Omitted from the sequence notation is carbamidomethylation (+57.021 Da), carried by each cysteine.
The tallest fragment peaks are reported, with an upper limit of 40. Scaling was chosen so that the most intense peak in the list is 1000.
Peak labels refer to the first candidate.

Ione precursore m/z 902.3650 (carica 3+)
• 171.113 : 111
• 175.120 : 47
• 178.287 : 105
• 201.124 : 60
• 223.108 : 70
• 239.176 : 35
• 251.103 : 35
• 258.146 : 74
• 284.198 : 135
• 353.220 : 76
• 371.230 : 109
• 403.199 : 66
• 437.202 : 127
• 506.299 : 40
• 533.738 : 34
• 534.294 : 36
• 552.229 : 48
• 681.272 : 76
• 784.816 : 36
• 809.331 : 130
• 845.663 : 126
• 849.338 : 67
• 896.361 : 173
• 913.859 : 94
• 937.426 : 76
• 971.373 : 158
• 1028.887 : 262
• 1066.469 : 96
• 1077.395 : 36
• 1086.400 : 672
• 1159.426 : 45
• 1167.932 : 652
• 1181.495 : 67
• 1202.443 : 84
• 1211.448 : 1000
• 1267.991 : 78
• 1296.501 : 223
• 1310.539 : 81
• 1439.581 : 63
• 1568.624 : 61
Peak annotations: 175.120: y(1) +R | 437.202: y(3) +MM | 552.229: y(4) +D | 681.272: y(5) +E | 809.331: y(6) +Q | 937.426: y(7) +K | 1066.469: y(8) +E | 533.738: y(8)++ | 1181.495: y(9) +D | 1310.539: y(10) +E | 1439.581: y(11) +E | 1568.624: y(12) +E | 784.816: y(12)++ | 849.338: y(13)++ +E | 913.859: y(14)++ +E | 971.373: y(15)++ +D | 1028.887: y(16)++ +D | 1086.400: y(17)++ +D | 1167.932: y(18)++ +Y | 1211.448: y(19)++ +S | 1267.991: y(20)++ +L | 845.663: y(20)+++ | 1296.501: y(21)++ +G | 171.113: b(2) +LG | 284.198: b(3) +L | 371.230: b(4) +S | 534.294: b(5) +Y | 1077.395: y(17)-H2O++ | 1159.426: y(18)-NH3++ | 1202.443: y(19)-H2O++ | 353.220: b(4)-H2O | 506.299: a(5) | 896.361: p-H2O+++ | 201.124: int. LS | 223.108: int. SY-CO | 251.103: int. SY | 258.146: int. EK
Proposed peptides: {"LGLSYDDDEEEEEDEKQEDMMR": 0.99}
PTMs: none
Formula: C108H165N27O50S2
Theoretical neutral mass: 2704.0640 Da
Species: Escherichia coli
Neutral mass: 2704.073 Da
Order not fixed by the main ion series: none

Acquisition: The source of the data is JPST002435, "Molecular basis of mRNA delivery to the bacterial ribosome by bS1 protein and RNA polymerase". Organism(s): Escherichia coli. The sample: fraction: peptide SEC fraction 8. Proteolytic enzyme: trypsin. For these measurements the instrument was Orbitrap Fusion Lumos and fragmentation was done by HCD.